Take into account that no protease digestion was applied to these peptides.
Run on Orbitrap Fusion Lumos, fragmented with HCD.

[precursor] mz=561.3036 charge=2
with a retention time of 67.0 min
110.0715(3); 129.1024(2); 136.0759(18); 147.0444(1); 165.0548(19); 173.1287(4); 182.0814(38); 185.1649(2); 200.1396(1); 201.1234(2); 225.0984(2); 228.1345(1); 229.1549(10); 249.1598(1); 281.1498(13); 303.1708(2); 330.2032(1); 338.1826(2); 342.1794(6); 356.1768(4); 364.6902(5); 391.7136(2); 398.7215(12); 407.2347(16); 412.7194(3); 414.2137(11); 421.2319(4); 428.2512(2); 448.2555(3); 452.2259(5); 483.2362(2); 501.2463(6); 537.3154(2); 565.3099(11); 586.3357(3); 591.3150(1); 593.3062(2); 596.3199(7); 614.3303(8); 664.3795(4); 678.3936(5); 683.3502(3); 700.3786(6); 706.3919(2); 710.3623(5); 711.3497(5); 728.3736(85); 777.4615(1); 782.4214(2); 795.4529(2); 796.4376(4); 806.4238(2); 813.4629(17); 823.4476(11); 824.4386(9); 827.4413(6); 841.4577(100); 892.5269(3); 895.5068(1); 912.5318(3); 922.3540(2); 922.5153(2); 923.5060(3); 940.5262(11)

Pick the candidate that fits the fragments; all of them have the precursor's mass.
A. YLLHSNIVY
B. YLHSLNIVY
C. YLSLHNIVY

Answer: B, YLHSLNIVY. Tally of matched b and y ions: 8 for A, 10 for B and 8 for C.

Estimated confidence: near certain
Ion assignments:
841.4577	b7
728.3736	b6
182.0814	y1
136.0759	Y immonium
813.4629	a7
281.1498	y2
823.4476	b7-H2O
940.5262	b8
414.2137	b3
824.4386	b7-NH3
614.3303	b5
596.3199	b5-H2O
827.4413	y7-H2O
501.2463	b4
700.3786	a6
710.3623	b6-H2O
452.2259	HSLN internal
364.6902	b6++
711.3497	b6-NH3
356.1768	b6-NH3++
173.1287	SL-CO internal
421.2319	b7++
110.0715	H immonium
923.5060	b8-NH3
912.5318	a8
586.3357	a5
412.7194	b7-NH3++
201.1234	SL internal
922.5153	b8-H2O
428.2512	SLNI internal
338.1826	LHS internal
483.2362	b4-H2O
225.0984	HS internal
228.1345	LN internal
200.1396	LN-CO internal
249.1598	a2